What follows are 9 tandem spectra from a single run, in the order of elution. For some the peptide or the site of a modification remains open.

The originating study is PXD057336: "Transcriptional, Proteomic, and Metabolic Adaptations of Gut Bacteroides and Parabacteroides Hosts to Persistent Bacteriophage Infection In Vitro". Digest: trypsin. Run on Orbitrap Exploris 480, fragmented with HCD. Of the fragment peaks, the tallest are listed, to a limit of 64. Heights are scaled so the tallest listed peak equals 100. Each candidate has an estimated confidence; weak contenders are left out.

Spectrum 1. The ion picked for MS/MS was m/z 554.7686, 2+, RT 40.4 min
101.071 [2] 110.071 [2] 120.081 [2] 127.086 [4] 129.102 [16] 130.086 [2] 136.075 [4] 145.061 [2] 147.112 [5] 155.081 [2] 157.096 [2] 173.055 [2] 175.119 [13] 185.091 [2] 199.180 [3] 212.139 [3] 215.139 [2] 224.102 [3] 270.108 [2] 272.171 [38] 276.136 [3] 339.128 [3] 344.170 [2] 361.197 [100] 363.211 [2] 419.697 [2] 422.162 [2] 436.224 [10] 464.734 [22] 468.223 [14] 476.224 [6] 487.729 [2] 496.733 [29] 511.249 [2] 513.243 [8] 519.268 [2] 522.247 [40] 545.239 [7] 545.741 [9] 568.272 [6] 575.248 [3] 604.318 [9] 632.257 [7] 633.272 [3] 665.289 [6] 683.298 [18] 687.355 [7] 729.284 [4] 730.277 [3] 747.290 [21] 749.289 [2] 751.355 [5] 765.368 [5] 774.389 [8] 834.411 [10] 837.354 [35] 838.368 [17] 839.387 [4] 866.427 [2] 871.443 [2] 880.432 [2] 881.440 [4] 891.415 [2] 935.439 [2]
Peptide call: GSVTVNADAM(ox)K
Chance of being right: 25%
Alternatives: -
Peak identities:
147.112	y1
665.289	y6
145.061	b2
129.102	y1-H2O
130.086	y1-NH3
276.136	y2-H2O

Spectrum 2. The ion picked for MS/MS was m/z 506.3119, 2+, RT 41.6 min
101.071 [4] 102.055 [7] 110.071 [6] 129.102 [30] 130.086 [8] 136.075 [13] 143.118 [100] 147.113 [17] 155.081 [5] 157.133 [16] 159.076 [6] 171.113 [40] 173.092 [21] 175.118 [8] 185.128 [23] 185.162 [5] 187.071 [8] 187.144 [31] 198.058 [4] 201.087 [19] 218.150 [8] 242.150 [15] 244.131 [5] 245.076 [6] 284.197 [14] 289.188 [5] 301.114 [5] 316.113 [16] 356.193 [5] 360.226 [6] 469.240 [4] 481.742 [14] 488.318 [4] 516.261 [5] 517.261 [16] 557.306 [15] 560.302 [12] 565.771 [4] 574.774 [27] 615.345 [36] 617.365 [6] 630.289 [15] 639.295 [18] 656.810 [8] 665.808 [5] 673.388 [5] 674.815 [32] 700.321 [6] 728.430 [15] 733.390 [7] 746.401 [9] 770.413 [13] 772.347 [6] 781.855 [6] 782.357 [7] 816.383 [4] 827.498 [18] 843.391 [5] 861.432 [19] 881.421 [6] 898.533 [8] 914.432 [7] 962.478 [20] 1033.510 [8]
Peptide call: LAVLPNEKK
Chance of being right: 90%
Alternatives: -
PTMs: none
Precursor mass error: -3.1 ppm
Peak identities:
147.113	y1
615.345	y5
728.430	y6
827.498	y7
898.533	y8
185.128	b2
284.197	b3
129.102	y1-H2O
130.086	y1-NH3
157.133	a2
102.055	Imm-E
Likely also present: GLAEDATDEEKAAAK, charge 3, m/z 506.91; its peaks: b2 171.113, y2 218.150, b3 242.150, y3 289.188, y4 360.226, y5 488.318, y6 617.365, y7 746.401, y8 861.432, y9 962.478, y10 1033.510

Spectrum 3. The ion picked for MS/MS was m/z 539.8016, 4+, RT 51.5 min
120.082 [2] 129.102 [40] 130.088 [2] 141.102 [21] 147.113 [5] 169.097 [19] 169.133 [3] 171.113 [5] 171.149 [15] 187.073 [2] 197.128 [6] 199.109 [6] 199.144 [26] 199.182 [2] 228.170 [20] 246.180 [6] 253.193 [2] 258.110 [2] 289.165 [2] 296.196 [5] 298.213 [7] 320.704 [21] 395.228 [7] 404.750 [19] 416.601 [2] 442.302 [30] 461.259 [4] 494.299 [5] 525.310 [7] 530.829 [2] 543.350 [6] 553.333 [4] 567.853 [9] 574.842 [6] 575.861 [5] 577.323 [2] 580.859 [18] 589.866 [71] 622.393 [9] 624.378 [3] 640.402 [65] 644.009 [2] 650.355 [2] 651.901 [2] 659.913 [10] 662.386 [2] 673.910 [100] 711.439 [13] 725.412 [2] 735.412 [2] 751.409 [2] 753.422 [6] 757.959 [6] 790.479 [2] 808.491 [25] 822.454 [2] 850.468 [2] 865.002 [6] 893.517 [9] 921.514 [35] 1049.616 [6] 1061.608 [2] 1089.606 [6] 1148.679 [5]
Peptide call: unknown

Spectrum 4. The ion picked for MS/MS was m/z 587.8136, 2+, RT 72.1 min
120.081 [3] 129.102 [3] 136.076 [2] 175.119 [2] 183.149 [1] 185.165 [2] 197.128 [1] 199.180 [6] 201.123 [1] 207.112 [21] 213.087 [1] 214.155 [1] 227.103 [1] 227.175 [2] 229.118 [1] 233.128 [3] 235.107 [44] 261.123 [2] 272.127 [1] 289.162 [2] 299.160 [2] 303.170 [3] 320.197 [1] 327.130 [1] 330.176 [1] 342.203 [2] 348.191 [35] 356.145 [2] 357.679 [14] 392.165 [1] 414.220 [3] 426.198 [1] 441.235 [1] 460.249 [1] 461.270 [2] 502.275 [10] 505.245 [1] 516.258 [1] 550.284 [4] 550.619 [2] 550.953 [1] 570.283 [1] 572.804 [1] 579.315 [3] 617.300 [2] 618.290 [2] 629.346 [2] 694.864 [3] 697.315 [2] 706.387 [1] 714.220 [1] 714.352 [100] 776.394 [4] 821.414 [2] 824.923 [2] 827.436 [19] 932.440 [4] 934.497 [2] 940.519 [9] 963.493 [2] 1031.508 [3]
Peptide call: SFIIPDNVGGR
Chance of being right: 95%
Alternatives: -
PTMs: none
Precursor mass error: -1.3 ppm
Peak identities:
175.119	y1
289.162	y3
502.275	y5
617.300	y6
714.352	y7
357.679	y7 2+
827.436	y8
414.220	y8 2+
940.519	y9
235.107	b2
348.191	b3
461.270	b4
207.112	a2
320.197	a3
199.180	internal-II-CO
213.087	internal-PD
227.175	internal-II
327.130	internal-PDN
426.198	internal-PDNV
120.081	Imm-F

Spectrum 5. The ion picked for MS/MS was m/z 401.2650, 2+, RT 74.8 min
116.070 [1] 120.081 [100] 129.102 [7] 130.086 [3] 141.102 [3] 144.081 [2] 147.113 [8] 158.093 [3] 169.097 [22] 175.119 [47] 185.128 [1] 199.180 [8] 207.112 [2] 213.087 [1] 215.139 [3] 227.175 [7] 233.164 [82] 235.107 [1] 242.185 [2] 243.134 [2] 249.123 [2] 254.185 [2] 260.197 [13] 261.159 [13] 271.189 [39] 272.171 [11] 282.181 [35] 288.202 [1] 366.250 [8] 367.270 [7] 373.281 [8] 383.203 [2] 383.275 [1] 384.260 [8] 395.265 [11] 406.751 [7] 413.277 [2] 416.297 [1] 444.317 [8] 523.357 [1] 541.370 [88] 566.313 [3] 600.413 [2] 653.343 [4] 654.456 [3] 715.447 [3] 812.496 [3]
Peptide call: FLPAILK
Chance of being right: 95%
Alternatives: -
PTMs: none
Precursor mass error: -0.7 ppm
Peak identities:
147.113	y1
260.197	y2
373.281	y3
444.317	y4
541.370	y5
271.189	y5 2+
654.456	y6
261.159	b2
129.102	y1-H2O
130.086	y1-NH3
242.185	y2-H2O
233.164	a2
141.102	internal-PA-CO
169.097	internal-PA
185.128	internal-AI
199.180	internal-IL-CO
227.175	internal-IL
282.181	internal-LPA
395.265	internal-LPAI
120.081	Imm-F

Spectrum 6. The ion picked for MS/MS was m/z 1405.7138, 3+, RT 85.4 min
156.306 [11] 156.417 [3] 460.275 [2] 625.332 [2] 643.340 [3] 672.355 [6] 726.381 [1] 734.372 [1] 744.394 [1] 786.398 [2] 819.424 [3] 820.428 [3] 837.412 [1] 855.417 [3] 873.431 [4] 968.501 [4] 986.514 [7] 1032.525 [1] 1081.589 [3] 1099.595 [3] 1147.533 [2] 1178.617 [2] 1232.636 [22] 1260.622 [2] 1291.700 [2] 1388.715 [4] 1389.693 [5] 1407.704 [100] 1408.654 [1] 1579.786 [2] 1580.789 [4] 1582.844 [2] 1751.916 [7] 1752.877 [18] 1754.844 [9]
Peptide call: not identified

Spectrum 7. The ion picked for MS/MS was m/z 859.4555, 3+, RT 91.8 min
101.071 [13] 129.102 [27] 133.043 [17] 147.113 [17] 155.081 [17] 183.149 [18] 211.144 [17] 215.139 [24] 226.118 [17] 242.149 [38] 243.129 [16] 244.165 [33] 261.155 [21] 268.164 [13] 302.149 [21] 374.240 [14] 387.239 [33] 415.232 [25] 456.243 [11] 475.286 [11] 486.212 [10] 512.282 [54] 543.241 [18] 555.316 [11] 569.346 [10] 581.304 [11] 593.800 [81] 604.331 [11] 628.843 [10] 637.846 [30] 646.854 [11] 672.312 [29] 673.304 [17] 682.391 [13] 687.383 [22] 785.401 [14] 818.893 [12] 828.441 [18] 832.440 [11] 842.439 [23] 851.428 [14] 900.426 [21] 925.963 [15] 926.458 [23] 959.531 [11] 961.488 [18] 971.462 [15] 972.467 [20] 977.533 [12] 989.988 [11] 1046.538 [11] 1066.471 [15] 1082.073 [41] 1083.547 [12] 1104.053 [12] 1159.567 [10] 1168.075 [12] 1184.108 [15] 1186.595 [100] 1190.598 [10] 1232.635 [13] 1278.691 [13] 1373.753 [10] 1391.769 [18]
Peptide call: unassigned
Several fragments fit a peptide of similar m/z: LPGFPIVLHGSSSVPQEEVETINK, charge 3, m/z 859.79; its peaks: y1 147.113, b2 211.144, y2 261.155, b3 268.164, y3 374.240, b4 415.232, y4 475.286, y5 604.331, y7 832.440, y8 961.488, y10 1186.595, b14 1391.769

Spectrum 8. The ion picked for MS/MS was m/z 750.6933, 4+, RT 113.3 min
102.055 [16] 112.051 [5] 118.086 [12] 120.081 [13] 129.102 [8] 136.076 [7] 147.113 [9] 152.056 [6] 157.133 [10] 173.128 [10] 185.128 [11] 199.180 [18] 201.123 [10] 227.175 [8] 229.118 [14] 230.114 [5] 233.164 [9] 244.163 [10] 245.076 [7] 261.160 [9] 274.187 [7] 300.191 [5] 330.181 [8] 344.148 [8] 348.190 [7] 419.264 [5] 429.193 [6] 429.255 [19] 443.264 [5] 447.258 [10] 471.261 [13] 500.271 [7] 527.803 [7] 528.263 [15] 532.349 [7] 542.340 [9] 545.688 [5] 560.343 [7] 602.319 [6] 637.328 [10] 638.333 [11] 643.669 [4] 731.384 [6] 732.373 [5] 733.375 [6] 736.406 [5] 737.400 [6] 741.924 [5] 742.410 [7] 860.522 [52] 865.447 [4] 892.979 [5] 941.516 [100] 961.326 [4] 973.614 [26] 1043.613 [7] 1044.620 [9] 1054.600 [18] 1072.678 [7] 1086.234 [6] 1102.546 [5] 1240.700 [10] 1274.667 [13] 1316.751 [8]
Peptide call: no peptide assigned

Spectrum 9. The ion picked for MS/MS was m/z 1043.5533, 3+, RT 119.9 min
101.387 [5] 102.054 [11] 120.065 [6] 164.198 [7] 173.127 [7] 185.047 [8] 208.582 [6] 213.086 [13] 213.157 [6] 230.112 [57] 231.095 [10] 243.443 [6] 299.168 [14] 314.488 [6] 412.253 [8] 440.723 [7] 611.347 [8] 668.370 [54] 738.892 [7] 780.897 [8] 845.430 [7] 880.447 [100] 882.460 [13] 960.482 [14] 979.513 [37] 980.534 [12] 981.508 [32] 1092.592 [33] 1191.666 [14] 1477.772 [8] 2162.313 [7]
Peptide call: unidentified